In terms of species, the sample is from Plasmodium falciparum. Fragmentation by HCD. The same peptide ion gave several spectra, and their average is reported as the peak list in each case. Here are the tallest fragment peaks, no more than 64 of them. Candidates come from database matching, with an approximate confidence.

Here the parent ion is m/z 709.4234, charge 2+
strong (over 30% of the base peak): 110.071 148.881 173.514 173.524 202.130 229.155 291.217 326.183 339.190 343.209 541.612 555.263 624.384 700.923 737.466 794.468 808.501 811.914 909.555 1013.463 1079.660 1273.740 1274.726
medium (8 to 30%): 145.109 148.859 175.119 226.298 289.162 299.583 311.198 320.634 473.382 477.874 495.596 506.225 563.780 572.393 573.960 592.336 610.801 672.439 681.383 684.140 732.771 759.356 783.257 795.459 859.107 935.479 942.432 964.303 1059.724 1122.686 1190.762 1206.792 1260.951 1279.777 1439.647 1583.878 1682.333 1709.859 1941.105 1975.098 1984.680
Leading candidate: (itraq4)-GHGLTALPALPAR - very strong, 99%
Mods: an iTRAQ 4-plex tag on the N-terminus
Molecular formula: C61[13C]3H108N19[15N]O16
Fragment ions: 110.07 immonium H, 145.11 intact tag, 175.12 y1+, 202.13 b1+, 311.20 a2+, 326.18 y3-NH3+, 339.19 b2+, 343.21 y3+, 592.34 b5-H2O+, 624.38 y6+, 681.38 b6+, 737.47 y7+, 794.47 b7+, 795.46 b7+ isotope, 808.50 y8+, 909.56 y9+, 1079.66 y11+